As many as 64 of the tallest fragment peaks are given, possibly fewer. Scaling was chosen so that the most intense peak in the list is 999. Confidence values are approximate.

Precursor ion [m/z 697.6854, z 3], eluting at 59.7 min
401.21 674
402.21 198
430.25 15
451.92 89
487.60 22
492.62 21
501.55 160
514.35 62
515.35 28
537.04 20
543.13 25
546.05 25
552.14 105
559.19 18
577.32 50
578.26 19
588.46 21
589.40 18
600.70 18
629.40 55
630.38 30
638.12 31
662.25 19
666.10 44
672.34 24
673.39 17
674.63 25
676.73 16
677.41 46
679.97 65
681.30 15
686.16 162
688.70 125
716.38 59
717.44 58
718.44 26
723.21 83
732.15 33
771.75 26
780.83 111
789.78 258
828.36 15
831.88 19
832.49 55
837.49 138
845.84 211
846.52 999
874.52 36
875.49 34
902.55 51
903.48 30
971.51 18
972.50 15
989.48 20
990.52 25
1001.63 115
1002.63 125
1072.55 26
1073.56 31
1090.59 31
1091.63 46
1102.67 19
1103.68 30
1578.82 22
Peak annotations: {"401.21": "y(3)", "402.21": "y(3) iso1", "451.92": "b(7)++", "501.55": "b(8)++", "514.35": "y(4)", "515.35": "y(4) iso1", "546.05": "y(10)++", "552.14": "b(9)++", "588.46": "b(4)", "629.40": "y(5)", "630.38": "y(5) iso1", "638.12": "b(11)++", "688.70": "b(12)++", "716.38": "y(6)", "723.21": "b(13)-H2O++", "732.15": "b(13)++", "780.83": "b(14)-H2O++ or b(14)-NH3++", "789.78": "b(14)++", "845.84": "b(15)++", "874.52": "y(8)", "902.55": "b(7)", "903.48": "b(7) iso1", "989.48": "y(9)", "1001.63": "b(8)", "1072.55": "y(10)-H2O", "1073.56": "y(10)-NH3", "1090.59": "y(10)", "1102.67": "b(9)"}
Best candidate: [TMT6plex]-SLSAEQGVTDGTSDIPER
Est. probability: 0.99
Elemental formula: C83[13C]4H144N23[15N]O35; Monoisotopic mass: 2090.0330 Da; Error: +0.6 ppm; Bond coverage: 10 of 17; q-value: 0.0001; Source protein: Chromodomain-helicase-DNA-binding protein 6 (CHD6, Q8TD26); Residues: 1319-1336; Taxon: Homo sapiens; Observed mass: 2090.034 Da

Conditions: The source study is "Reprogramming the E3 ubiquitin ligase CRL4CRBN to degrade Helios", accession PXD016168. The sample was taken from Homo sapiens. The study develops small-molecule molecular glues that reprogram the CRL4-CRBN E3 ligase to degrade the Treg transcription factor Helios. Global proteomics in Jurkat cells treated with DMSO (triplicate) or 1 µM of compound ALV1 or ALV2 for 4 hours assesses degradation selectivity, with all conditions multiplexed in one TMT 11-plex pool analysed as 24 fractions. The sample: run type: fraction series; strain: Jurkat; material: cells; health: T-cell acute lymphoblastic leukemia cell line; time: 4 hours; tmt channels: vehicle (DMSO) x3, ALV1 1 µM, ALV2 1 µM; fraction: 14. Peptides were generated by digestion with trypsin. Instrument: Orbitrap Fusion Lumos, CID. Fragment masses are of low resolution, good to about 0.5 m/z.